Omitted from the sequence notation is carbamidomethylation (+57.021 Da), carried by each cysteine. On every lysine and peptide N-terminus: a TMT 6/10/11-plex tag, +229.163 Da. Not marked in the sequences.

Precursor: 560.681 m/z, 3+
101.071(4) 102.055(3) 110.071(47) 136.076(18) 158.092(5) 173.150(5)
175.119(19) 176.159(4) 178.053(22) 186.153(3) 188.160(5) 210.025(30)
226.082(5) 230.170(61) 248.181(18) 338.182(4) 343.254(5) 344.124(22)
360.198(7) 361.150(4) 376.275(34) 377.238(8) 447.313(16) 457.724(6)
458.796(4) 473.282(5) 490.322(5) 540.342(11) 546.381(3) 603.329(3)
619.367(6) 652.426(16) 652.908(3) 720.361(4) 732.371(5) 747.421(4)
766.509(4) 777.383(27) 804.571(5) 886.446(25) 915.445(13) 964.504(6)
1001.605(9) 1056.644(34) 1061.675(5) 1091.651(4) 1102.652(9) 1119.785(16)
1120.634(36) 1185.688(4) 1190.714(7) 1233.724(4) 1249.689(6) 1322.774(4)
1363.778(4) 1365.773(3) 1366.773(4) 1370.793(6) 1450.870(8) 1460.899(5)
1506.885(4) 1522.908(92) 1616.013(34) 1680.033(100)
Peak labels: 101.071 immonium Q, 102.055 immonium E, 230.170 tag ion, 376.275 y1, 377.238 b1, 447.313 y2, 458.796 y4-NH3++, 490.322 b2, 619.367 b3, 747.421 b4, 804.571 y3, 1061.675 y5, 1190.714 y6, 1233.724 b6, 1680.033 parent
Proposed peptide: FIEQEKAK - strong, 90%
Molecular formula: C69[13C]12H133N14[15N]3O20
Theoretical neutral mass: 1679.0226 Da
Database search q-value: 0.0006
Protein match: Plectin (PLEC, Q15149)
Protein's organism: Homo sapiens
Precursor neutral mass: 1679.021 Da
Order not shown by the fragments: none

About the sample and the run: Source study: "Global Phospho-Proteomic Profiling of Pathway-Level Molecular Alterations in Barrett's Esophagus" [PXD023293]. Organism of origin: Homo sapiens. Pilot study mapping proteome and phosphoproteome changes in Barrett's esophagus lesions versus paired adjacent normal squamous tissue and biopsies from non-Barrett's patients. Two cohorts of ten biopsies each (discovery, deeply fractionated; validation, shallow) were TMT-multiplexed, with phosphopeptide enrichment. Sample details: material: esophageal biopsy; multiplexed: Barrett's esophagus, paired adjacent normal and non-Barrett's control biopsies. Digestion: trypsin. What were the spectra measured on? Q Exactive HF-X. These are deconvoluted peaks, so an ion of higher charge, the precursor included, can appear at its 1+ m/z.